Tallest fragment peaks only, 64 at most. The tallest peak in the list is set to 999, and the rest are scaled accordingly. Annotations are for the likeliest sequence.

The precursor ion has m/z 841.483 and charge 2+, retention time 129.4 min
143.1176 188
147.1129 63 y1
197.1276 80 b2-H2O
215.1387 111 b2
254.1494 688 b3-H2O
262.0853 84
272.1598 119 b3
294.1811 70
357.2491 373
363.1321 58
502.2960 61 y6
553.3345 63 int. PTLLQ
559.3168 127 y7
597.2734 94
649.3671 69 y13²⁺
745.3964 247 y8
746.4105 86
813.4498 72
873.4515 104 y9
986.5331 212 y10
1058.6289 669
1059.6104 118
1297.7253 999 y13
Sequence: LTGIPTLLQWGGGAAVK [0.99]
Calculated mass: 1680.9563 Da | Intensity explained: 62% | Source protein: Thioredoxin domain-containing protein (CHLRE_07g315100v5, A0A2K3DIN0) | Organism: Chlamydomonas reinhardtii | Observed mass: 1680.951 Da | Order not fixed by the main ion series: L1-T2, P5-L7, G12-V16

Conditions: Organism(s): Chlamydomonas reinhardtii. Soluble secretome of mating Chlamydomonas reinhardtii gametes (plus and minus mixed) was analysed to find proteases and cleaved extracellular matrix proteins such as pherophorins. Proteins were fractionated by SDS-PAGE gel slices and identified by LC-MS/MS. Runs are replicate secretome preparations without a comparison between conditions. Sample details: material: soluble secretome of mating gametes; extract: SDS-PAGE gel slice, tryptic digest. Protein digestion was performed with trypsin. Tandem mass spectra were obtained on Orbitrap Fusion.